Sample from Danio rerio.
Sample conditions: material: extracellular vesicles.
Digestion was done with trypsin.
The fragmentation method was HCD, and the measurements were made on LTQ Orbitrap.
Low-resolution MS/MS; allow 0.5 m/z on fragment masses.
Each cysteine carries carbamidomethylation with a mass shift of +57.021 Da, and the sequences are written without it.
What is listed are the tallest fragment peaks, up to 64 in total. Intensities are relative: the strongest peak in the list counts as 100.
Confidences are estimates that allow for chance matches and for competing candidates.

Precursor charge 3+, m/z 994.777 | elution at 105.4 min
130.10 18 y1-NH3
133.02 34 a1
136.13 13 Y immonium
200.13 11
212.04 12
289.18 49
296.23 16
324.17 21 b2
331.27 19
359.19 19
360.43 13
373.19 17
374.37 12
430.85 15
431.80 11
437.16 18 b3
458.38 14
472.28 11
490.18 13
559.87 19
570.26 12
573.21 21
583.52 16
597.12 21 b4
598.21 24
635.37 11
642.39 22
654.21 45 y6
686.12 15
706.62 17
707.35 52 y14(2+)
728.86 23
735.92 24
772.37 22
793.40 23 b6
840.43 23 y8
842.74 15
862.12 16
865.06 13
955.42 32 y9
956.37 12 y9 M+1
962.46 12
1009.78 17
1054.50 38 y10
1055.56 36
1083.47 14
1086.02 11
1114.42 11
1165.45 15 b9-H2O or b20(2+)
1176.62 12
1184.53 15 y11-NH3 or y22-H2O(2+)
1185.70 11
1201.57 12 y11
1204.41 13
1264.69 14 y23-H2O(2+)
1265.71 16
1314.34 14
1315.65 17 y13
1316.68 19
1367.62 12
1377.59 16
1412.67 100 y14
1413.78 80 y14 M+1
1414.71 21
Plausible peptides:
- CYICPVCETVCQPGGFVDSVSGSIYK (90%)
Matched intensity: 45%
Cleavages seen: 11 of 25
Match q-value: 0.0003
From protein: Uncharacterized protein isoform X1 (LOC100007086, A0A8M9PFI0)
Protein positions: 258-283
Taxon: Danio rerio
Precursor neutral mass: 2981.309 Da